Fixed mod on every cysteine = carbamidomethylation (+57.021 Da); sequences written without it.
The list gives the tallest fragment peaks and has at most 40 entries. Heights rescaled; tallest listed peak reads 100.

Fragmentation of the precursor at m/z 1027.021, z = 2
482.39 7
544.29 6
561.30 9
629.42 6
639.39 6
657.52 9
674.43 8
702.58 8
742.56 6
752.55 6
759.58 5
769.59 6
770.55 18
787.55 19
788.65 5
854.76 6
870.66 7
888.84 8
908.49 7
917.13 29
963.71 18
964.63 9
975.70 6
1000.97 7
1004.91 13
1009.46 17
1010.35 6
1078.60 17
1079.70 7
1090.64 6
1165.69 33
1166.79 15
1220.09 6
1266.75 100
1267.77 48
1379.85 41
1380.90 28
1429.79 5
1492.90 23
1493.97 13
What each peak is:
- y_4+, 482.39
- b_5-NH3+, 544.29
- b_5+, 561.30
- b_6-NH3+, 657.52
- b_6+, 674.43
- y_6+, 702.58
- a_7+, 759.58
- b_7-H2O+, 769.59
- b_7-NH3+, 770.55
- b_7+, 787.55
- b_7+ isotope, 788.65
- b_8-H2O+, 870.66
- y_16++, 917.13
- y_8+, 963.71
- y_8+ isotope, 964.63
- b_9+, 975.70
- y_9+, 1078.60
- y_9+ isotope, 1079.70
- b_10+, 1090.64
- y_10+, 1165.69
- y_10+ isotope, 1166.79
- y_11+, 1266.75
- y_11+ isotope, 1267.77
- y_12+, 1379.85
- y_12+ isotope, 1380.90
- y_13+, 1492.90
- y_13+ isotope, 1493.97
What it could be:
  YGPNELITSDFNGYLITK[Label:13C(6)15N(2)], probability 0.99
Modifications: a heavy SILAC label on K18
Calculated monoisotopic mass: 2052.0295 Da
Explained intensity: 84%
Cleavages seen: 9 of 17
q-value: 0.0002
Protein match: Glycosyl transferase, group 1 family protein (NWMN_0527, A0A0H3KB58)
Location: 429-446
Organism: Staphylococcus aureus
Precursor neutral mass: 2052.027 Da
Residues whose order the peaks leave open: Y1-G2, P3-E5, F11-N12, G13-Y14, L15-K18

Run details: organism=Staphylococcus aureus subsp. aureus str. Newman. Sample conditions: strain: Newman; material: cells; medium: chemically defined medium without methionine; treatment: methionine addition after methionine deprivation; dose: 10 mM methionine. The digest was prepared with trypsin. Fragment tolerance: 0.5 m/z.